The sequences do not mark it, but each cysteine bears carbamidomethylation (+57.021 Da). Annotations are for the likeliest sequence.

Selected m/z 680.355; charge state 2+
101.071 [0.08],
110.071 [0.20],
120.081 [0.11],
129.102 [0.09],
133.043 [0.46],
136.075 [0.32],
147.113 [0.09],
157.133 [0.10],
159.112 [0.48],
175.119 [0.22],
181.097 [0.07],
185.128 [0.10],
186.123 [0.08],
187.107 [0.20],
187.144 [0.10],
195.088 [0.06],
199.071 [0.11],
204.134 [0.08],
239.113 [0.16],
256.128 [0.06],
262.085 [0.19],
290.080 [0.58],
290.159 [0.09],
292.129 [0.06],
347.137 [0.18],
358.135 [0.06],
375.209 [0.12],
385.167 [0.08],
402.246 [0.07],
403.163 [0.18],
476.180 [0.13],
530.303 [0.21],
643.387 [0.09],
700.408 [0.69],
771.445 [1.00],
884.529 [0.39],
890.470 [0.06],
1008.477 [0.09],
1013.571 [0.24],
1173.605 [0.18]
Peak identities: 101.07: Imm-Q; 133.04: Imm-C(cam); 157.13: int. IA-CO; 159.11: a2; 175.12: y1; 185.13: int. IA; 187.11: b2; 262.09: int. CE-CO; 290.08: int. CE; 347.14: b3; 402.25: y3; 403.16: int. CEI; 476.18: b4; 530.30: y4; 643.39: y5; 700.41: y6; 771.45: y7; 884.53: y8; 1013.57: y9; 1173.61: y10
Ranking:
1. SVCEIAGIQNIR (confidence 0.99)
PTMs: only the fixed ones | Formula: C56H98N18O19S | Cleavages seen: 9 of 11 | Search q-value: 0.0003 | Measured neutral mass: 1358.695 Da | Stretches of unproven order: S1-V2, N10-I11

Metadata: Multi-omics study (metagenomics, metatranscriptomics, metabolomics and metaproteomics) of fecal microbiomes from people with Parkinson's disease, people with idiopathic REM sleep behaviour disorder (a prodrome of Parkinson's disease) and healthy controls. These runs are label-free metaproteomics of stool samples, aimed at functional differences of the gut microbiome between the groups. Conditions of this sample: organism: human gut metagenome; material: feces. The protease here was trypsin. The spectra were recorded on Q Exactive HF.